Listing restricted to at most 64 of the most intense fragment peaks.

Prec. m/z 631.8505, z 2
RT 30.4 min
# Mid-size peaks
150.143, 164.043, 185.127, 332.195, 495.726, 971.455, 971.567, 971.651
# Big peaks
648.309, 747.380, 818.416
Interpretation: AIFLAVGPSTMR
How sure: 90%
Other candidates: nothing close
Molecular formula: C57H95N15O15S | Theoretical neutral mass: 1261.6853 Da | Bond coverage: 5 of 11 | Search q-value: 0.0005 | Protein: WD40 domain-containing protein (SS50377_18506, V6LNA6) | Organism: Spironucleus salmonicida | Neutral mass: 1261.686 Da
Interpreted peaks: 648.309 y6, 747.380 y7, 818.416 y8, 185.127 b2, 332.195 b3

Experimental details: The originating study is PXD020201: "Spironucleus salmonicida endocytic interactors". Derived from Spironucleus salmonicida. The study looks at the endocytic system of Giardia lamblia and related metamonads, including clathrin heavy chain (CHC) and light chain across lineages. For Spironucleus salmonicida, HA-tagged CHC interactors were identified by native (non-cross-linked) co-immunoprecipitation, with co-IPs from non-transgenic wild-type parasites as controls. Conditions of this sample: extract: native anti-HA co-immunoprecipitation eluate. Protein digestion was performed with trypsin. MS used: Orbitrap Fusion Lumos.